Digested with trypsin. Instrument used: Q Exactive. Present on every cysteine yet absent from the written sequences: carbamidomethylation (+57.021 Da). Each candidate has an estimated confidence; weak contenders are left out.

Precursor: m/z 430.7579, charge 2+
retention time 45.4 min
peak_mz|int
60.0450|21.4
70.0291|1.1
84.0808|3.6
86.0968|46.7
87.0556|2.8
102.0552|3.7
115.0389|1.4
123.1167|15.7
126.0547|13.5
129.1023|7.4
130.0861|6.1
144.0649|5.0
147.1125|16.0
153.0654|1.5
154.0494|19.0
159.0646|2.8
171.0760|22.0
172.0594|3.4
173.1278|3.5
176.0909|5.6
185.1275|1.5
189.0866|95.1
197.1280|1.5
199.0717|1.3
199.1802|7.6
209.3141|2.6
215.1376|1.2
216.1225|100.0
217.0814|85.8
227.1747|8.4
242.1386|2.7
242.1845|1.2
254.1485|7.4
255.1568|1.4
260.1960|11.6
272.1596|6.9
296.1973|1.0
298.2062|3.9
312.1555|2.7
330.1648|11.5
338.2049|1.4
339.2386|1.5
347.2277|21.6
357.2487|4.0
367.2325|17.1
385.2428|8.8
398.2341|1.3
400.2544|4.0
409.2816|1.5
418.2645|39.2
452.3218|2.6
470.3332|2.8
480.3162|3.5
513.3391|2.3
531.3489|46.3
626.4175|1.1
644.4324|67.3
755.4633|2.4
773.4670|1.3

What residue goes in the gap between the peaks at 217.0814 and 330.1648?
The gap is 113.0834, which matches leucine or isoleucine (L/I), residue mass 113.0841.

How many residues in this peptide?
Peptide length = 8 residues.

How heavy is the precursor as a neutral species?
Computed: 859.501 Da. Method: (m/z − 1.00728) × 2.

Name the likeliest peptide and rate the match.
#1 SELLASIK [confident]

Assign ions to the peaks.
60.0450,a1
84.0808,imm(K-NH3)
86.0968,imm(L/I)
102.0552,imm(E)
129.1023,y1-H2O
130.0861,y1-NH3
147.1125,y1
185.1275,internal-LA
189.0866,a2
199.0717,b2-H2O
199.1802,internal-LL-CO
217.0814,b2
227.1747,internal-LL
242.1845,y2-H2O
254.1485,internal-LAS-H2O
260.1960,y2
272.1596,internal-LAS
312.1555,b3-H2O
330.1648,b3
347.2277,y3
385.2428,internal-LLAS
400.2544,y4-H2O
418.2645,y4
513.3391,y5-H2O
531.3489,y5
626.4175,y6-H2O
644.4324,y6
755.4633,y7-H2O
773.4670,y7

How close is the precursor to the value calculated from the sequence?
Expected m/z 430.7580; deviation -0.3 ppm.